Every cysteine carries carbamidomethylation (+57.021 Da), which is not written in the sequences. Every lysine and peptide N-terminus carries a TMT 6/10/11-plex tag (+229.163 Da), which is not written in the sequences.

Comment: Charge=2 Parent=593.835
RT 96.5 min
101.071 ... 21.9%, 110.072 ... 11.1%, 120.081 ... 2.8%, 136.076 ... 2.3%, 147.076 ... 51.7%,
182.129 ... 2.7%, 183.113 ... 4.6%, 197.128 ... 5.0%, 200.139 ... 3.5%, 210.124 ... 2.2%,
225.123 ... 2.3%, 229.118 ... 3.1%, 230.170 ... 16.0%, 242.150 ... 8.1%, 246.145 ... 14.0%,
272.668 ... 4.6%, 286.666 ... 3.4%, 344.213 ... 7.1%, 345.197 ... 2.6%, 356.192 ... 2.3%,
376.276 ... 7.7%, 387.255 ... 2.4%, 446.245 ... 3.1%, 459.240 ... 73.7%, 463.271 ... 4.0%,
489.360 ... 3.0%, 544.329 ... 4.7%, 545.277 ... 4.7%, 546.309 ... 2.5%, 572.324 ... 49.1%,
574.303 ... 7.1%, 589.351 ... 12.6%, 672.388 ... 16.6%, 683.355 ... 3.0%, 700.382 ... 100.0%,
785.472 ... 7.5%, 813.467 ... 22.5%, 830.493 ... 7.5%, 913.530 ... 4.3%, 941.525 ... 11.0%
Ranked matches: {"NDLQLQVQ": "secure, 99%"}
PTMs: only the fixed ones; Formula: C48[13C]4H88N13[15N]O17; Monoisotopic mass: 1185.6556 Da; Neutral mass: 1185.655 Da; Specificity: one end was not made by the enzyme; Stretches of unproven order: none
Identified fragments:
imm(Q)	101.07
y1	147.08
y2-NH3	229.12
intact tag	230.17
internal-LQ	242.15
y2	246.15
b1	344.21
y3-H2O	356.19
b2	459.24
a3	544.33
b3	572.32
a4	672.39
b4-NH3	683.36
b4	700.38
a5	785.47
b5	813.47
a6	913.53
b6	941.53

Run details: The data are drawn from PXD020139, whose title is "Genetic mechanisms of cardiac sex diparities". The sample was sourced from Mus musculus. The sample: material: heart; mixed conditions: sexes and strains or genotypes in one TMT set; fraction: 3. For digestion, trypsin was used. Peptides were fragmented with HCD and the spectra were recorded on Q Exactive HF.